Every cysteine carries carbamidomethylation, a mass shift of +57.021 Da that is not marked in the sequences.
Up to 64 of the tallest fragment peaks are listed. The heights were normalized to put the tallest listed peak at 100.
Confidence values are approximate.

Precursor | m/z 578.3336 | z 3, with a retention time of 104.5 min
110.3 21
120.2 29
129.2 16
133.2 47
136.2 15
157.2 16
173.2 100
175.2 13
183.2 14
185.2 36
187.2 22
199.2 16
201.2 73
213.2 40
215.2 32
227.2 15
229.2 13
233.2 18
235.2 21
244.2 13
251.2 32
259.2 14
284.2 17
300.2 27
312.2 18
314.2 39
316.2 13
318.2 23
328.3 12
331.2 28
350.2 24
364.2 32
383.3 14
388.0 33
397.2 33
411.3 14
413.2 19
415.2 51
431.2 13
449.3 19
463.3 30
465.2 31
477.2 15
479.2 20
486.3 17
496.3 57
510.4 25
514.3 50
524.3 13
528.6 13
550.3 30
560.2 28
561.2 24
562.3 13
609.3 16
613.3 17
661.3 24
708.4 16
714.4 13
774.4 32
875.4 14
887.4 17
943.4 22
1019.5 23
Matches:
1. SLVDVVTPDVVIHLIN, 99%
PTMs: none | Elemental formula: C79H133N19O24 | Intensity explained: 36% | Bond coverage: 10 of 15 | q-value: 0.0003 | Protein: Uncharacterized protein (SPN3US_0233, G5DEX6) | Position in protein: 144-159 | Order not fixed by the main ion series: S1-L2, P8-V10, H13-I15
Matched peaks: y1 (133.2); a2 (173.2); b2 (201.2); y2-NH3 (229.2); b3 (300.2); b4-H2O or b8-H2O++ (397.2); b4 (415.2); a5 (486.3); y4 (496.3); y9++ (510.4); b5 (514.3); y5 (609.3); b6 (613.3); y6 (708.4); b7 (714.4); y9 (1019.5)

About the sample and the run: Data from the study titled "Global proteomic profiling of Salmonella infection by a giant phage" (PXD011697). Species sampled: Salmonella phage SPN3US. Experimental condition: material: cells; medium: M9CA medium with glucose. Digest: trypsin. The instrument in this experiment was Orbitrap Fusion Lumos. Fragment masses are of low resolution, good to about 0.5 m/z.